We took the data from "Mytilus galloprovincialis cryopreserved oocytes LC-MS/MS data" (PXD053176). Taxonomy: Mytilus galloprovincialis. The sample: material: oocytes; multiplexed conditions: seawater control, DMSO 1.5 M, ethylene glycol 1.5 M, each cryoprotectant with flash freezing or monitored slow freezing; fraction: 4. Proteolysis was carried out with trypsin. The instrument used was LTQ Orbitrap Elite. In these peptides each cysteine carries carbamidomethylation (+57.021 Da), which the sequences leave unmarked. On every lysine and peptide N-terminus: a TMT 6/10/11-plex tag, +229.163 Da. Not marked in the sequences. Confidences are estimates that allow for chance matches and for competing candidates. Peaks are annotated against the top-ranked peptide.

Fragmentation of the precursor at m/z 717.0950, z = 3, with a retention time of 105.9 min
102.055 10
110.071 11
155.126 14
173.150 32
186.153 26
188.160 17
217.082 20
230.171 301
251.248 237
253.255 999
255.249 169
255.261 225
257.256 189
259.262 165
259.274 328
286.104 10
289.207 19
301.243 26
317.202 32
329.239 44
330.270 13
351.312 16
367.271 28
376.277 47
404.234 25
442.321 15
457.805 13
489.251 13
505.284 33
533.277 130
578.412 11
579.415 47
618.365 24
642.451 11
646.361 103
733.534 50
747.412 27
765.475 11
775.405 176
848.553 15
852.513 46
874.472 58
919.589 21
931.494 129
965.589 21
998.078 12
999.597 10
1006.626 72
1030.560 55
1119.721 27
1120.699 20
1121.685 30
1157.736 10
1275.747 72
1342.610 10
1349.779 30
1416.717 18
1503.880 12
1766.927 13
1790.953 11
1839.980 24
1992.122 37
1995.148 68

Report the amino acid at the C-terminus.
Lysine (K)

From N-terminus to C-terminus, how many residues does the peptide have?
14 amino acid residues.

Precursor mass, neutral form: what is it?
The calculation (m/z − 1.00728) × 3 returns 2148.263 Da.

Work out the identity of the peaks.
376.277 is y1 +K, 733.534 is y2 +K, 367.271 is y2++, 848.553 is y3 +D, 919.589 is y4 +A, 1006.626 is y5 +S, 1119.721 is y6 +I, 317.202 is b1 +S, 404.234 is b2 +S, 533.277 is b3 +E, 646.361 is b4 +I, 775.405 is b5 +E, 874.472 is b6 +V, 931.494 is b7 +G, 1030.560 is b8 +V, 289.207 is a1, 505.284 is a3, 618.365 is a4, 747.412 is a5, 102.055 is immonium E, 230.171 is intact tag

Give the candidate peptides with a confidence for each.
1) SSEIEVGVISADKK (confidence 99%)

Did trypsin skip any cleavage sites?
The missed-cleavage count is 1, with no cut after K13.

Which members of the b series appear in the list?
b1, b2, b3, b4, b5, b6, b7 and b8.

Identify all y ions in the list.
y1, y2, y3, y4, y5 and y6.